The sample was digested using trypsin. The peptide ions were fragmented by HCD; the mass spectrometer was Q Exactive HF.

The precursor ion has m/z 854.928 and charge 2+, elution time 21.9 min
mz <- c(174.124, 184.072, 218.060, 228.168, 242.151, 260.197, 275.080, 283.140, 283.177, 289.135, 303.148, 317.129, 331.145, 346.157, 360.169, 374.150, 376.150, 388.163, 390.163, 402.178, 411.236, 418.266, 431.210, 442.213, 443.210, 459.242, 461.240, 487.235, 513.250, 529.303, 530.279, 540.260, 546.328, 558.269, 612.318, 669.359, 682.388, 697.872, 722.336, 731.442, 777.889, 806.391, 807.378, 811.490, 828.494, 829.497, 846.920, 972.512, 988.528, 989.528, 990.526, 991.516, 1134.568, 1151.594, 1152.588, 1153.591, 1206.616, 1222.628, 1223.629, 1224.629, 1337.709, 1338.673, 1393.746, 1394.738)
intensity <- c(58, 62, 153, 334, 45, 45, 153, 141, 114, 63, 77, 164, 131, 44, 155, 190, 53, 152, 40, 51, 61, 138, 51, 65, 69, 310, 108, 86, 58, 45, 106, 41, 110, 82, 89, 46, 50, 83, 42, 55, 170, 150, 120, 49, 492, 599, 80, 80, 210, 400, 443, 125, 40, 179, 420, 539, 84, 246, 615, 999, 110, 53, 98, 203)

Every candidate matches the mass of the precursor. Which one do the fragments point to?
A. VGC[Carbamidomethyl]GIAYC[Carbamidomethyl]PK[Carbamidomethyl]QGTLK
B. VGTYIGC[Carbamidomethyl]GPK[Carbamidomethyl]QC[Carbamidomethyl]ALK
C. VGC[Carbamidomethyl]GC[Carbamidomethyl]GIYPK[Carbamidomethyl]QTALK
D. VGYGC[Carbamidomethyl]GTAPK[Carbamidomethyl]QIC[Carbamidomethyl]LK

A
Ion types: b and y; matched: 12 for A, 1 for B, 3 for C and 1 for D.

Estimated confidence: highly likely, 90%
Marked peaks: 242.151 = internal GIA, 260.197 = y2, 275.080 = internal GC[Carbamidomethyl]G, 289.135 = a3, 317.129 = b3, 331.145 = internal C[Carbamidomethyl]GI, 346.157 = a4, 374.150 = b4, 388.163 = internal GC[Carbamidomethyl]GI, 402.178 = internal C[Carbamidomethyl]GIA, 411.236 = internal PK[Carbamidomethyl]Q, 418.266 = y4, 443.210 = internal C[Carbamidomethyl]PK[Carbamidomethyl], 459.242 = a5, 487.235 = b5, 529.303 = y5-NH3, 530.279 = a6, 540.260 = b6-H2O, 546.328 = y5, 558.269 = b6, 682.388 = internal PK[Carbamidomethyl]QGTL, 731.442 = y6, 828.494 = y7, 988.528 = y8, 1134.568 = y9-NH3, 1151.594 = y9, 1222.628 = y10